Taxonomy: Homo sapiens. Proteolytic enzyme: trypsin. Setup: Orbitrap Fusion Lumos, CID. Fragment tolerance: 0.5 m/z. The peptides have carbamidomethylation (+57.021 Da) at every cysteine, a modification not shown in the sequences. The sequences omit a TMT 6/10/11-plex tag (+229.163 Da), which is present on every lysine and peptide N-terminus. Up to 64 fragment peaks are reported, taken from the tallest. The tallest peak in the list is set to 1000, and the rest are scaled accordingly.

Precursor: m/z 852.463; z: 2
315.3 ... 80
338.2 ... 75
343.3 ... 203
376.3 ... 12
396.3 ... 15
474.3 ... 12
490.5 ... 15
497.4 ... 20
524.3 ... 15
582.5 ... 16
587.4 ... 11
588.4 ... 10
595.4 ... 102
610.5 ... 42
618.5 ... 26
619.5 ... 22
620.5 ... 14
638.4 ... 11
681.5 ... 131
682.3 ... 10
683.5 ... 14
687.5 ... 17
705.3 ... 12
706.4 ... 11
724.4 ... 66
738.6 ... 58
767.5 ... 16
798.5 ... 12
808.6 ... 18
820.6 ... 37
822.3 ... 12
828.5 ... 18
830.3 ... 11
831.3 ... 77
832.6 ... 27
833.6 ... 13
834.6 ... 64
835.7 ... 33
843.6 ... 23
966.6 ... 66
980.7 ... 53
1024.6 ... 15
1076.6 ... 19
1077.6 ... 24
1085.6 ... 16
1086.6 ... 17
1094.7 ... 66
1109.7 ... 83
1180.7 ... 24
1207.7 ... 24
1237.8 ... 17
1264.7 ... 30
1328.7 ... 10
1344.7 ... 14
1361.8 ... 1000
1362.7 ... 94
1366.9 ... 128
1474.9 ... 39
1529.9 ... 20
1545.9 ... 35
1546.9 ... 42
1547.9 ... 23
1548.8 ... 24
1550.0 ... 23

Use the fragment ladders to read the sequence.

Precursor record: m/z 852.463 | charge 2+ | neutral mass 1702.911 Da.

y ions: C-terminus first, starting mass water plus a proton (19.018):
y2 338.2: +319.2 = a gap, perhaps R + Y
y? 524.3: +186.1 = a gap, perhaps W, or A + D, or E + G, or S + V
y? 595.4: +71.1 = A
y? 724.4: +129.0 = E
y? 966.6: +242.2 = a gap, perhaps E + L/I, or N + Q
y? 1094.7: +128.1 = Q
y? 1207.7: +113.0 = L/I
y? 1264.7: +57.0 = G
y? 1361.8: +97.1 = P
Delta (MH+ - last y): 342.1 = L/I with the terminal +229.16

Beginning at a proton (1.007), read the b ions from the N-terminus:
b1 343.3: +342.3 = L/I with the terminal +229.16
b? 610.5: +267.2 = a stretch that the mass alone does not identify
b? 738.6: +128.1 = Q
b? 980.7: +242.1 = a gap, perhaps E + L/I, or N + Q
b? 1109.7: +129.0 = E
b? 1180.7: +71.0 = A
b? 1237.8: +57.1 = G
b? 1366.9: +129.1 = E
b? 1529.9: +163.0 = Y
Remainder from the last b ion to MH+ minus water: 156.0 = R

The steps fix LPGLQ{242.1}EAGEYR, where a mass stands for residues that they leave open. Read L as L or I.

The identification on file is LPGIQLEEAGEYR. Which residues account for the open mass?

LE weighs 242.127, for the gap of 242.1.
The peptide's calculated mass is 1702.909 Da.

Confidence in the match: very strong, 99%
Peak identities: 1361.8 is y12, 343.3 is b1, 681.5 is y12++, 1366.9 is b11, 595.4 is y5, 1362.7 is y12 M+1, 1109.7 is b8, 315.3 is a1, 338.2 is y2, 1094.7 is y9, 724.4 is y6, 966.6 is y8, 834.6 is b6-NH3, 738.6 is b5, 980.7 is b7, 610.5 is b4, 835.7 is b6-NH3 M+1, 1264.7 is y11, 1180.7 is b9, 1207.7 is y10, 1077.6 is y9-NH3, 843.6 is precursor-H2O++, 1529.9 is b12, 1237.8 is b10, 524.3 is y4